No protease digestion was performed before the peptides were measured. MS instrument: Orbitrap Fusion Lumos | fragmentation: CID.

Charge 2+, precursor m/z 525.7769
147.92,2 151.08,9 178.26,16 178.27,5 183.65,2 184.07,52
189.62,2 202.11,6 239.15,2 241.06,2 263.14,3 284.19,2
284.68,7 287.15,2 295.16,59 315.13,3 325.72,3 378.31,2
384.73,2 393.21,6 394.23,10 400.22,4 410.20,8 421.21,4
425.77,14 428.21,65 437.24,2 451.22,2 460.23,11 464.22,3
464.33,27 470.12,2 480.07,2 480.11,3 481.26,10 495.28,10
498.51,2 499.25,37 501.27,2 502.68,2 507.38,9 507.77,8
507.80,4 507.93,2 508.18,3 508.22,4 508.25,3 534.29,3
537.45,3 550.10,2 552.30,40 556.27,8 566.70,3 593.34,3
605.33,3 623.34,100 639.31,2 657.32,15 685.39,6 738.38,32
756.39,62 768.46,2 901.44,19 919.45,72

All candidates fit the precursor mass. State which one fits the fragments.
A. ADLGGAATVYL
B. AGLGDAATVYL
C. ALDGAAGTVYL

C, ALDGAAGTVYL. How many b and y ions does each candidate match? 7 for A, 7 for B and 11 for C.

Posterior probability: 99%
Fragment matches:
295.16 → y2
394.23 → y3
495.28 → y4
552.30 → y5
623.34 → y6
428.21 → b5
499.25 → b6
556.27 → b7
657.32 → b8
756.39 → b9
919.45 → b10
534.29 → y5-H2O
605.33 → y6-H2O
410.20 → b5-H2O
639.31 → b8-H2O
738.38 → b9-H2O
901.44 → b10-H2O
400.22 → a5
263.14 → internal VY
315.13 → internal DGAA
421.21 → internal GTVY